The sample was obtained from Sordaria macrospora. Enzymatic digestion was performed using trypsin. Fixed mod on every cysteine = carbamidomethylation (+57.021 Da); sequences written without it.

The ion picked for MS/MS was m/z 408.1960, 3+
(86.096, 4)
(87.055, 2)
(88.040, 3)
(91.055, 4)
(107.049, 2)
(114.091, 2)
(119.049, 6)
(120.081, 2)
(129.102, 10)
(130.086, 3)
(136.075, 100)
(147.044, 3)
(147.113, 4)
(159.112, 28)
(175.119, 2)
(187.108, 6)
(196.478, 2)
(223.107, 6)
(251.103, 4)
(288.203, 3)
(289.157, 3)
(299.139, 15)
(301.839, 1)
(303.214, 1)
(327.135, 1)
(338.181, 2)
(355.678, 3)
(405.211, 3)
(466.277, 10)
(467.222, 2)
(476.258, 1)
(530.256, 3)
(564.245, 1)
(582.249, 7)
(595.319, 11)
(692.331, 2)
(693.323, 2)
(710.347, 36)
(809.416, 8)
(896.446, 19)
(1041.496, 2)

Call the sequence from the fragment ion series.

The precursor appears at m/z 408.1960 with charge 3+; its neutral mass is 1221.566 Da.

The y series goes from the C-terminus, and its starting value is water plus a proton (19.018):
y1 147.113: +128.095 = K
y2 303.214: +156.101 = R
y3 466.277: +163.063 = Y
y4 595.319: +129.042 = E
y5 710.347: +115.028 = D
y6 809.416: +99.069 = V
y7 896.446: +87.030 = S
The whole peptide (MH+) lies 326.13 above the last y ion, matching a gap consistent with Y + Y

These singly charged ions give only part of the sequence: <326.13>SVDEYRK.

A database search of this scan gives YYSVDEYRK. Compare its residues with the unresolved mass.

YY accounts for the 326.13 gap (calc. 326.127).
Peptide mass: 1221.567 Da (calculated).

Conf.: 99%
Fragment annotation: 147.113 y1; 303.214 y2; 466.277 y3; 595.319 y4; 710.347 y5; 355.678 y5++; 809.416 y6; 405.211 y6++; 896.446 y7; 530.256 y8++; 327.135 b2; 129.102 y1-H2O; 130.086 y1-NH3; 289.157 y4-H2O++; 692.331 y5-H2O; 693.323 y5-NH3; 1041.496 y8-H2O; 299.139 a2; 159.112 internal SV-CO; 187.108 internal SV; 223.107 internal YS-CO; 251.103 internal YS; 564.245 internal DEYR; 88.040 immonium D; 136.075 immonium Y